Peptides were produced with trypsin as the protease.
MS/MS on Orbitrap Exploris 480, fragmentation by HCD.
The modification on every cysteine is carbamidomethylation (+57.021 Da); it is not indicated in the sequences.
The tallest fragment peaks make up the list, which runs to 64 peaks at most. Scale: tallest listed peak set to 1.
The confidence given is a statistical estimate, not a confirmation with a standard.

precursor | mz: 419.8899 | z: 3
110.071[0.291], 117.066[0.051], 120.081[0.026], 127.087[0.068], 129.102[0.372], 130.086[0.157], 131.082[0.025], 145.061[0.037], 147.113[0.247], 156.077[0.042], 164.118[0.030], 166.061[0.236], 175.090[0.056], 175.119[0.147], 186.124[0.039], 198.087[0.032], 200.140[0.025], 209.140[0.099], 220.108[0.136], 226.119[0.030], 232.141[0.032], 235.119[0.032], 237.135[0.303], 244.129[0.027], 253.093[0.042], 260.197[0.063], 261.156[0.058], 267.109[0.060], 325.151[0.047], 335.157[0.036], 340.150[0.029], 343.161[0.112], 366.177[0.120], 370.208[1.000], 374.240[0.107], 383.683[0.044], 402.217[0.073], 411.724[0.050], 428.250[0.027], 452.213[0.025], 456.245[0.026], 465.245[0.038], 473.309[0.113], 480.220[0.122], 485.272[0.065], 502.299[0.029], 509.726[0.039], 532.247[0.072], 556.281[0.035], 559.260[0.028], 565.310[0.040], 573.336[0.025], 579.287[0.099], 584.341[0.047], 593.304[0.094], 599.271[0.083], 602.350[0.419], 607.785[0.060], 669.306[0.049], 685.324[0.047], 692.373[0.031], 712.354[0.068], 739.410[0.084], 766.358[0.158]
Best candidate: NVRGEEAQLNK - 99%
Molecular formula: C51H88N18O19
Error: +0.4 ppm
Bonds covered: 6 of 10
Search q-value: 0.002
Measured neutral mass: 1256.648 Da
Specificity: one end was not made by the enzyme
Residues the ladder does not order: N1-E5
Peaks accounted for: 129.102 y1-H2O; 130.086 y1-NH3; 131.082 y2++; 147.113 y1; 186.124 a2; 244.129 y2-NH3; 261.156 y2; 374.240 y3; 485.272 y4-NH3; 502.299 y4; 556.281 b5; 573.336 y5; 685.324 b6